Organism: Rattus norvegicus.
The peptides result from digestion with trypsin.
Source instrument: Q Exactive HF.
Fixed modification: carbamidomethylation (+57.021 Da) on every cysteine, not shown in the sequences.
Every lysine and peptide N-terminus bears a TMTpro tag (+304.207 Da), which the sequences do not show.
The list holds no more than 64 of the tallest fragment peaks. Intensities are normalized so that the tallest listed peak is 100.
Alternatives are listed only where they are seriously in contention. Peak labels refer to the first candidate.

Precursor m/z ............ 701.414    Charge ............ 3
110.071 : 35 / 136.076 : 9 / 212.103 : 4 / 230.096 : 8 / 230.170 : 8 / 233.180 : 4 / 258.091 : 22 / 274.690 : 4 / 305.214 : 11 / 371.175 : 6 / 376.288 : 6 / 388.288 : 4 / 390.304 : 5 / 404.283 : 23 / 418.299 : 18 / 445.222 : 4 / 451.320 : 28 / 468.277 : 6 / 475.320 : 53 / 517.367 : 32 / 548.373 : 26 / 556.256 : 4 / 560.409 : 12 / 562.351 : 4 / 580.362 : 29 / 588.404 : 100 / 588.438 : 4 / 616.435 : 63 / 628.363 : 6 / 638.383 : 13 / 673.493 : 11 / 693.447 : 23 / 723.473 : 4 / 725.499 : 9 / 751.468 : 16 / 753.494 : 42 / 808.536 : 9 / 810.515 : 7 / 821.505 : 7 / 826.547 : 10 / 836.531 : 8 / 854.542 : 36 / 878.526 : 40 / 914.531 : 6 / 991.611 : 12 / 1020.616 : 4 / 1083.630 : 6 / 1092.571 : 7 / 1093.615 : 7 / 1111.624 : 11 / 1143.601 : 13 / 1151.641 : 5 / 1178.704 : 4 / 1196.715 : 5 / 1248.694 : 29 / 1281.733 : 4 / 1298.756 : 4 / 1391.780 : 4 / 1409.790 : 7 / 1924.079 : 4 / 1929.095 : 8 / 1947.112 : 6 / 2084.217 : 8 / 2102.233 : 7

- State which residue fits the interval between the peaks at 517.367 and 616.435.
  Here the gap is 99.068, a match for valine (V) with its residue mass of 99.068.

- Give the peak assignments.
  451.320 y1
580.362 y2
693.447 y3
821.505 y4
878.526 y5
991.611 y6
1151.641 y7
1248.694 y8
418.299 b1
517.367 b2
616.435 b3
753.494 b4
854.542 b5
1111.624 b7
1281.733 b9
1409.790 b10
562.351 y2-H2O
836.531 b5-H2O
1093.615 b7-H2O
1391.780 b10-H2O
390.304 a1
588.438 a3
725.499 a4
826.547 a5
1083.630 a7
2102.233 prec
230.096 internal PC-CO
258.091 internal PC
371.175 internal PCI
556.256 internal PCIGQ
110.071 immonium H
305.214 whole tag

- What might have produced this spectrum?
  IVVHTPCIGQLEK (99%)

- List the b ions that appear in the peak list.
  b1, b2, b3, b4, b5, b7, b9 and b10.

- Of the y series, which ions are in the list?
  y1, y2, y3, y4, y5, y6, y7 and y8.

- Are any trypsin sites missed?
  Count: 0.